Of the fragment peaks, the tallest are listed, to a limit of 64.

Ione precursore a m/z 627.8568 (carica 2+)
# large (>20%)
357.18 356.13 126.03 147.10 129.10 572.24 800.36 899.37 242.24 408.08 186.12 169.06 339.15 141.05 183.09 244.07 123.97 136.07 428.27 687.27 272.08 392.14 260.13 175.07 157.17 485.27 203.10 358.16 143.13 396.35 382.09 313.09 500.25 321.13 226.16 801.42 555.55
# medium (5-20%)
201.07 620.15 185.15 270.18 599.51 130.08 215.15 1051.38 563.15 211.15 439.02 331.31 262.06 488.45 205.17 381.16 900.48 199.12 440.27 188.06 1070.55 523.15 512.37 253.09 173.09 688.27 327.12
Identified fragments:
m/z 147.10: y1
m/z 260.13: y2
m/z 357.18: y3
m/z 428.27: y4
m/z 485.27: y5
m/z 572.24: y6
m/z 687.27: y7
m/z 800.36: y8
m/z 899.37: y9
m/z 599.51: y11^2
m/z 186.12: b2
m/z 356.13: b3
m/z 129.10: y1-H2O
m/z 169.06: b2-NH3
m/z 339.15: y3-H2O or b3-NH3
m/z 358.16: y3 isotope
m/z 688.27: y7 isotope
m/z 801.42: y8 isotope
m/z 900.48: y9 isotope
Candidate sequences:
1) GQK[+42.0106]VLDSGAPIK	confident
Mods: acetylation on K3 | Elemental formula: C55H95N15O18 | Calculated monoisotopic mass: 1253.6980 Da | Matched intensity: 43% | Backbone bonds with an ion: 11 of 11 | Residues whose order the peaks leave open: none

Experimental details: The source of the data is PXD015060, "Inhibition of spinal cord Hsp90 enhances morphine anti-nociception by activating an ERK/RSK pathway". Origin (species): Mus musculus. The sample: material: spinal cord lysate; extract: SDS-PAGE gel slice, in-gel trypsin digest. Which instrument? Orbitrap Fusion Lumos. MS2 resolution: low (0.5 m/z tolerance).